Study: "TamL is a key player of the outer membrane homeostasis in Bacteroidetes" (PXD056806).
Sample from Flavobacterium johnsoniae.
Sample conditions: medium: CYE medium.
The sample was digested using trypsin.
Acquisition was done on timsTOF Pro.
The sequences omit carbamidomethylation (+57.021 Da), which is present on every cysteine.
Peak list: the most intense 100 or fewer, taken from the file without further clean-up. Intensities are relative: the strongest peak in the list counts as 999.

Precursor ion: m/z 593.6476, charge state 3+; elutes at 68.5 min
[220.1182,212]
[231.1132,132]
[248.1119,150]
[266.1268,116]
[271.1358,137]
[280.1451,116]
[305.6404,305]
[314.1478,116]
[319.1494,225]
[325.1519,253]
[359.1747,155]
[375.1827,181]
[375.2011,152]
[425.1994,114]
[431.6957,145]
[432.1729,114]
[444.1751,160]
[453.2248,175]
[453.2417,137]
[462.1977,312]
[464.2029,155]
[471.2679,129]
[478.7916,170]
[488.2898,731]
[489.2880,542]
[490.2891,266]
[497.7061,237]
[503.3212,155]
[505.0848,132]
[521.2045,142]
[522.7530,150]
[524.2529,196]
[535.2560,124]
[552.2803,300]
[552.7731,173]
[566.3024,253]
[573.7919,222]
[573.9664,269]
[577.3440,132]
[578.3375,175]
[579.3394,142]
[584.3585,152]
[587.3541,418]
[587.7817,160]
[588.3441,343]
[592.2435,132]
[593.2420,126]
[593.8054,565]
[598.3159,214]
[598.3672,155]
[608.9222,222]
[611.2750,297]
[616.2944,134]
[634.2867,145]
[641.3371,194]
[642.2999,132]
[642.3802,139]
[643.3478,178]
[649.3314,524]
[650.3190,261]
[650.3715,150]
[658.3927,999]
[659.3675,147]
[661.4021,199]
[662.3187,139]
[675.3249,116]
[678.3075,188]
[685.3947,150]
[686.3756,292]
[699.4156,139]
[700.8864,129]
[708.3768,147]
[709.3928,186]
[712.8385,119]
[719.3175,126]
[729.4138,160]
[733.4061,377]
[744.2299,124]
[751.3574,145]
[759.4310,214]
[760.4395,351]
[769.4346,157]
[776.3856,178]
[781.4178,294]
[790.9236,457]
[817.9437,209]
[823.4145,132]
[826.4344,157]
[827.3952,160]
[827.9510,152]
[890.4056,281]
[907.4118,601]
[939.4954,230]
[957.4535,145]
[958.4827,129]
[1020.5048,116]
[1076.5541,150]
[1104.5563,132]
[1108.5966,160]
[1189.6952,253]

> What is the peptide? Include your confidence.
GAADFEKSTLTAVIEAR (prob. 99%)

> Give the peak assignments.
mz,ion
375.2011,y3
488.2898,y4
587.3541,y5
658.3927,y6
759.4310,y7
659.3675,y12^2
462.1977,b5
907.4118,b9
1020.5048,b10
650.3715,y12-18^2
781.4178,y14-18^2
890.4056,b9-17
552.2803,b11-18^2
552.7731,b11-17^2
587.7817,b12-18^2

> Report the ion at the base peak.
m/z 658.3927: y6, the last 6 residues (AVIEAR), charge 1+.